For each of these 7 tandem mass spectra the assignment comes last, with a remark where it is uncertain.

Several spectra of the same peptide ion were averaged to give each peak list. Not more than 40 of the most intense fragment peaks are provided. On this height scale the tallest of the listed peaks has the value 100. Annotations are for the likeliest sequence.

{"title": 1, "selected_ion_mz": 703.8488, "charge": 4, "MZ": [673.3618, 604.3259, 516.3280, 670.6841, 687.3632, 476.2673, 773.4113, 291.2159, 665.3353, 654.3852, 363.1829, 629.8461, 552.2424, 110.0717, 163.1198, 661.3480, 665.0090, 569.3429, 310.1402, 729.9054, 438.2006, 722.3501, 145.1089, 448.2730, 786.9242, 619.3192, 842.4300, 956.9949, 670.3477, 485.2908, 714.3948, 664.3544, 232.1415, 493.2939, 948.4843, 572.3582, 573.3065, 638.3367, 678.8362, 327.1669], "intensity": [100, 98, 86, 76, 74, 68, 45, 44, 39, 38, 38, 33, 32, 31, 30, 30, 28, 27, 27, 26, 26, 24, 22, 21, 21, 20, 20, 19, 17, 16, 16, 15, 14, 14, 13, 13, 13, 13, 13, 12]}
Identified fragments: 291.2159 y1, 516.3280 y3, 773.4113 y5, 678.8362 y9 2+, 722.3501 y10 2+, 232.1415 b1, 363.1829 b2, 476.2673 b3, 604.3259 b4, 842.4300 y6-H3PO4, 629.8461 y9-H3PO4 2+, 673.3618 y10-H3PO4 2+, 729.9054 y11-H3PO4 2+, 786.9242 y12-H3PO4 2+, 956.9949 y15-H3PO4 2+, 687.3632 b5-H2O, 448.2730 a3, 310.1402 internal PPD, 327.1669 internal QTP, 438.2006 internal PPDQ, 552.2424 internal PPDQN, 665.3353 internal PPDQNL, 145.1089 tag ion
Call: [iTRAQ4plex]-SMLQTPPDQNLSGSK[iTRAQ4plex]S[Phospho]PC[Carbamidomethyl]PQK[iTRAQ4plex], 95%
Mods: an iTRAQ 4-plex tag on the N-terminus, an iTRAQ 4-plex tag on K15, phosphorylation on S16, carbamidomethylation on C18 and an iTRAQ 4-plex tag on K21

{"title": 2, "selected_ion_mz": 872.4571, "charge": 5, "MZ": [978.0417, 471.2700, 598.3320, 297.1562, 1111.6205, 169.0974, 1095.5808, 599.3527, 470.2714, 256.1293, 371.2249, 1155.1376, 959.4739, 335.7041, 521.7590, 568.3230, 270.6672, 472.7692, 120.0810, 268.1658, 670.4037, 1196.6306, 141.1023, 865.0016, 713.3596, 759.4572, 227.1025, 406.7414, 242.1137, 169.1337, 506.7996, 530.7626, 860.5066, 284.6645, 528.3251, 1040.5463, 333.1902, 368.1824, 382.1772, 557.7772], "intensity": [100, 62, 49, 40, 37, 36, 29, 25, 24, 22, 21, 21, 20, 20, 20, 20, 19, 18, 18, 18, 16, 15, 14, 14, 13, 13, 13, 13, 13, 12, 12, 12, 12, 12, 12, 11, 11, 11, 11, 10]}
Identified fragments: 470.2714 y4, 598.3320 y5, 713.3596 y6, 1095.5808 y10, 1196.6306 y11, 865.0016 y14 2+, 978.0417 y16 2+, 1111.6205 y19 2+, 1155.1376 y20 2+, 959.4739 b8, 471.2700 b4-H3PO4, 568.3230 b5-H3PO4, 141.1023 internal PA-CO, 169.0974 internal PA, 227.1025 internal PE, 256.1293 internal SPA, 268.1658 internal PAV, 297.1562 internal PAQ, 759.4572 internal PEFLK[iTRAQ4plex], 860.5066 internal PEFLK[iTRAQ4plex]T, 120.0810 immonium F
Call: [iTRAQ4plex]-VSAS[Phospho]PPPVTASTPAQFTSVSPAVPEFLK[iTRAQ4plex]TPLTADQPPTR, 75%; or [iTRAQ4plex]-VS[Phospho]ASPPPVTASTPAQFTSVSPAVPEFLK[iTRAQ4plex]TPLTADQPPTR, 15%
The site of the modification is ambiguous.

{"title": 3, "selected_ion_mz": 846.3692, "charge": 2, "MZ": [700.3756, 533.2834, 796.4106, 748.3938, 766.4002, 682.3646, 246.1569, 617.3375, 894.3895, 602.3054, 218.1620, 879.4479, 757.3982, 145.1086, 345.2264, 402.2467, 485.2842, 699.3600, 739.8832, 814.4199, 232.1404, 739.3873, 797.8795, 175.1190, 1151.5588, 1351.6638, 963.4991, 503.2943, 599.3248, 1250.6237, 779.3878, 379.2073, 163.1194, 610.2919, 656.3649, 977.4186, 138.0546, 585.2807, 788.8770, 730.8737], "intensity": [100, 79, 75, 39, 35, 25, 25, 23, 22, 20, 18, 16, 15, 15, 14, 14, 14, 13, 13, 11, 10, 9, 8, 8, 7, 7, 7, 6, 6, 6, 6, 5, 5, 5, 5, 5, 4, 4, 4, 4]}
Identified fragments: 175.1190 y1, 232.1404 y2, 379.2073 y3, 533.2834 y5, 894.3895 y8, 246.1569 b1, 345.2264 b2, 402.2467 b3, 503.2943 b4, 617.3375 b5, 602.3054 y6-H3PO4, 699.3600 y7-H3PO4, 796.4106 y8-H3PO4, 977.4186 y9-H3PO4, 485.2842 b4-H2O, 599.3248 b5-H2O, 700.3756 b6-H3PO4, 218.1620 a1, 145.1086 tag ion
Call: [iTRAQ4plex]-TVGTNT[Phospho]PPS[Phospho]PGFGR, 99%
Mods: an iTRAQ 4-plex tag on the N-terminus, phosphorylation on T6 and phosphorylation on S9

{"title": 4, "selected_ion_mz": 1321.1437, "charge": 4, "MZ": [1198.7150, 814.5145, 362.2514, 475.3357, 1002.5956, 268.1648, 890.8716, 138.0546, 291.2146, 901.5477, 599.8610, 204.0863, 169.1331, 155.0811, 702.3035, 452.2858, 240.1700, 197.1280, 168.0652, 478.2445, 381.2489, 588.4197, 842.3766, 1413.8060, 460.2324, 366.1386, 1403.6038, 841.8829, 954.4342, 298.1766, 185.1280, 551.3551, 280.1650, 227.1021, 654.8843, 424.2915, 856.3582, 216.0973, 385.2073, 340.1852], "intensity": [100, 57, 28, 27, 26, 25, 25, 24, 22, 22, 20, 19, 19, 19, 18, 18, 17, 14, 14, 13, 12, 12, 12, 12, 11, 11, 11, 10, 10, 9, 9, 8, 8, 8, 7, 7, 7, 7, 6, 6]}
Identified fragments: 291.2146 y1, 362.2514 y2, 475.3357 y3, 588.4197 y4, 814.5145 y6, 901.5477 y7, 1002.5956 y8, 1198.7150 y10, 599.8610 y10 2+, 1413.8060 y12, 478.2445 b3, 954.4342 b7, 856.3582 b14 2+, 654.8843 y11-H2O 2+, 460.2324 b3-H2O, 1403.6038 b12-H3PO4, 702.3035 b12-H3PO4 2+, 890.8716 b15-H2O 2+, 155.0811 internal PG, 169.1331 internal PV-CO, 185.1280 internal AL, 197.1280 internal PV, 216.0973 internal SQ, 227.1021 internal PE, 268.1648 internal PGI, 280.1650 internal PLS-H2O, 298.1766 internal PLS, 340.1852 internal PEI, 381.2489 internal PGIL, 385.2073 internal PVTS, 452.2858 internal PGILA, 551.3551 internal PGILAV
Call: [iTRAQ4plex]-TMTPTYDAHDGS[Phospho]PLSPTSAWFGDSALSEGNPGILAVSQPVTSPEILAK[iTRAQ4plex], 80%; or none of these, 20%

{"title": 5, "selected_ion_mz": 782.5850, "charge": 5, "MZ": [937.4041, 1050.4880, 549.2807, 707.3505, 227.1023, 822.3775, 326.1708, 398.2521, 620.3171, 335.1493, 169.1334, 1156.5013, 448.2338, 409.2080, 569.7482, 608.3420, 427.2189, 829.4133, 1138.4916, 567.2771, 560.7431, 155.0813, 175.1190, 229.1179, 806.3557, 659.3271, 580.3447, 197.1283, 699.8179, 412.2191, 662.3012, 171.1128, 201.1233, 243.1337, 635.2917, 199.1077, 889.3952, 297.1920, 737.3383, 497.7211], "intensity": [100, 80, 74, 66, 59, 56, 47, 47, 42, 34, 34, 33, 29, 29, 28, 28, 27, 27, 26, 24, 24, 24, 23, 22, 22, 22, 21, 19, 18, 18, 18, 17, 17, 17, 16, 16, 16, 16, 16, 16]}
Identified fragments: 175.1190 y1, 335.1493 y2, 448.2338 y3, 549.2807 y4, 620.3171 y5, 707.3505 y6, 822.3775 y7, 937.4041 y8, 1050.4880 y9, 659.3271 y12 2+, 829.4133 y16 2+, 737.3383 b6, 1156.5013 b11, 398.2521 b3-H3PO4, 662.3012 b5-H2O, 806.3557 b7-H2O, 1138.4916 b11-H2O, 155.0813 internal GP, 169.1334 internal PV-CO, 171.1128 internal GL, 197.1283 internal PV, 199.1077 internal PE-CO, 201.1233 internal VT, 227.1023 internal PE, 229.1179 internal EV, 243.1337 internal LE, 326.1708 internal PEV, 427.2189 internal PEVT
Call: [iTRAQ4plex]-LAS[Phospho]PSGSTSSGLEVVAPEVTSAPVSGPGILDDSATIC[Carbamidomethyl]R, 90%
Mods: an iTRAQ 4-plex tag on the N-terminus, phosphorylation on S3 and carbamidomethylation on C37

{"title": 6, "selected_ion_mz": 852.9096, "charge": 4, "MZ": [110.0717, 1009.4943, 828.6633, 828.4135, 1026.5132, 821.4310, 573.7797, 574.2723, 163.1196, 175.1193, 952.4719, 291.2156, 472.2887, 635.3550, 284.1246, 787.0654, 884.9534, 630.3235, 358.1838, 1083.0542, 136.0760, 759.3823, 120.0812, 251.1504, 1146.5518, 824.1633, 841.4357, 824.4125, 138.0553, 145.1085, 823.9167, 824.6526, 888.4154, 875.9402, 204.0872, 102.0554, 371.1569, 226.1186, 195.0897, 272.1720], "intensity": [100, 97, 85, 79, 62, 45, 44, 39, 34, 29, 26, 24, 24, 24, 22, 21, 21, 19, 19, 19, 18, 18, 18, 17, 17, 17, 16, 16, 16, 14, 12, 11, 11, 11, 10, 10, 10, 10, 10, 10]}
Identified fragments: 175.1193 y1, 472.2887 y4, 635.3550 y5, 821.4310 y6, 952.4719 y7, 1009.4943 y8, 1146.5518 y9, 573.7797 y9 2+, 630.3235 y10 2+, 358.1838 b3-H3PO4, 888.4154 b8-H3PO4, 841.4357 b15-H3PO4 2+, 884.9534 b16-H3PO4 2+, 1026.5132 b19-H3PO4 2+, 1083.0542 b20-H3PO4 2+, 828.4135 precursor-H3PO4 4+, 195.0897 internal HG, 226.1186 internal PQ, 251.1504 internal LH, 284.1246 internal PAD, 371.1569 internal SPAD, 110.0717 immonium H, 136.0760 immonium Y, 145.1085 tag ion, 574.2723 y9 2+ isotope, 828.6633 precursor-H3PO4 4+ isotope
Call: [iTRAQ4plex]-S[Phospho]GSTDSLNPRPQTTISPADLHGMWYPTVR, 45%; or [iTRAQ4plex]-SGS[Phospho]TDSLNPRPQTTISPADLHGMWYPTVR, 35%; or none of these, 20%
The site of the modification is ambiguous.

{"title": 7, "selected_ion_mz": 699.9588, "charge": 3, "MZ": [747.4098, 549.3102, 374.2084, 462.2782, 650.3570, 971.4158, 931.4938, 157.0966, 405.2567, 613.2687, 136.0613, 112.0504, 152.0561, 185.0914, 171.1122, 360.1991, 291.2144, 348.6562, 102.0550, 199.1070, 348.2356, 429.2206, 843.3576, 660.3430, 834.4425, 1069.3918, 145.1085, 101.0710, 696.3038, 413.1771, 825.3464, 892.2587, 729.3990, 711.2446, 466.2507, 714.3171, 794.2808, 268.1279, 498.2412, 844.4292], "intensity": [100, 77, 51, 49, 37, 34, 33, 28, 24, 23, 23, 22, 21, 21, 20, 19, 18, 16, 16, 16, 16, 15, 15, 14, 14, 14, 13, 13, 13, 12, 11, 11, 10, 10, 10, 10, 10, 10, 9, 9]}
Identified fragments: 291.2144 y1, 348.2356 y2, 405.2567 y3, 462.2782 y4, 549.3102 y5, 650.3570 y6, 747.4098 y7, 374.2084 y7 2+, 834.4425 y8, 931.4938 y9, 466.2507 y9 2+, 360.1991 b2, 729.3990 y7-H2O, 429.2206 b3-H3PO4, 711.2446 b5-H3PO4, 892.2587 b6-H2O, 1069.3918 b8-H3PO4, 157.0966 internal PS-CO, 171.1122 internal PT-CO, 185.0914 internal PS, 199.1070 internal PT, 101.0710 immonium Q, 102.0550 immonium E, 145.1085 tag ion
Call: [iTRAQ4plex]-SQS[Phospho]S[Phospho]DTEQPSPTSGGGK[iTRAQ4plex], 90%; or [iTRAQ4plex]-SQS[Phospho]SDT[Phospho]EQPSPTSGGGK[iTRAQ4plex], 5%
The site of the modification is ambiguous.
Mods: an iTRAQ 4-plex tag on the N-terminus, phosphorylation on S3, phosphorylation on S4 and an iTRAQ 4-plex tag on K17

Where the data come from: The analysed material came from Mus musculus. Fragmentation = HCD.